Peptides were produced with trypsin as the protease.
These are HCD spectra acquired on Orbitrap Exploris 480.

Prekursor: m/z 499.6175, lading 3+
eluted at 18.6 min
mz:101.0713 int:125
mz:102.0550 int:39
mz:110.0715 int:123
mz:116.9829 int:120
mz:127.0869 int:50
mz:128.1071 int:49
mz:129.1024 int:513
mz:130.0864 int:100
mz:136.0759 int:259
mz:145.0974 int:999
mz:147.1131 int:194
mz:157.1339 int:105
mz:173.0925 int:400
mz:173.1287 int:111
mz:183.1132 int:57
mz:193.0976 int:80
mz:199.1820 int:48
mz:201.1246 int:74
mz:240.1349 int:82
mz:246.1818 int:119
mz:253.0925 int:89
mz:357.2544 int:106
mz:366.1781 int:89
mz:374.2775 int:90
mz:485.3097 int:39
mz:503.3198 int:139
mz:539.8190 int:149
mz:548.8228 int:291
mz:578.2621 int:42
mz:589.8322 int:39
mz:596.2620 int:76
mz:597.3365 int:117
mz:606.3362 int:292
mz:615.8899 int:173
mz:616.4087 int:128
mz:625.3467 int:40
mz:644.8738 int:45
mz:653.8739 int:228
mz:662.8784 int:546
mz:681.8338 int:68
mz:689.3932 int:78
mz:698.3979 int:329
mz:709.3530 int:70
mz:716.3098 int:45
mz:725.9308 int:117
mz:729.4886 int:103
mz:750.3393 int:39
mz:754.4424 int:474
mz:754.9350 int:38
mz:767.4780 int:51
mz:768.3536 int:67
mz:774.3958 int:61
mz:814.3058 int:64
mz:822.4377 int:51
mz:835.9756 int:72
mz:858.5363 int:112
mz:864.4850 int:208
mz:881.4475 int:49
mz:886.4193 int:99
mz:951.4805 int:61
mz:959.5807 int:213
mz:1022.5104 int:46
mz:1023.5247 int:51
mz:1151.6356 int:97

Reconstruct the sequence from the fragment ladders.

Precursor (3+) at m/z 499.6175: neutral mass 1495.831 Da.

For the y series, read from the C-terminus and start from water plus a proton (19.018):
y1 147.1131: +128.0953 = K
y2 246.1818: +99.0687 = V
y3 374.2775: +128.0957 = K
y4 503.3198: +129.0423 = E
y5 616.4087: +113.0889 = L/I
y6 729.4886: +113.0799 = L/I
y7 858.5363: +129.0477 = E
y8 959.5807: +101.0444 = T
From the end of the y ladder to the whole peptide (MH+): 537.26 = residues left unassigned

b ladder from the N-terminus, baseline proton = 1.007:
b2 173.0925: +172.0852 = possibly A + T (order not shown)
b 768.3536: +595.2611 = residues left unassigned

b 173.0925 plus y 959.5807 differs from the neutral mass plus two protons by 365.17 = residues left unassigned

Partial sequence: [172.0852][365.17]TELLEKVK. Leu and Ile weigh the same, so both are written L.

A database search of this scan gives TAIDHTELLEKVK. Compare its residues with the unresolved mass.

TA weighs 172.085, for the gap of 172.0852.
IDH weighs 365.170, for the gap of 365.17.
Peptide mass: 1495.825 Da (calculated).

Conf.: very high, 99%
Peak identities: 145.0974 is a2, 662.8784 is y11^2, 129.1024 is y1-H2O, 173.0925 is b2, 698.3979 is y12^2, 606.3362 is y10^2, 548.8228 is y9^2, 653.8739 is y11-H2O^2, 959.5807 is y8, 147.1131 is y1, 539.8190 is y9-H2O^2, 503.3198 is y4, 616.4087 is y5, 110.0715 is immonium H, 246.1818 is y2, 597.3365 is y10-H2O^2, 858.5363 is y7, 357.2544 is y3-NH3, 729.4886 is y6, 130.0864 is y1-NH3, 374.2775 is y3, 253.0925 is internal-DH, 366.1781 is internal-IDH, 689.3932 is y12-H2O^2, 768.3536 is b7, 102.0550 is immonium E, 485.3097 is y4-H2O, 750.3393 is b7-H2O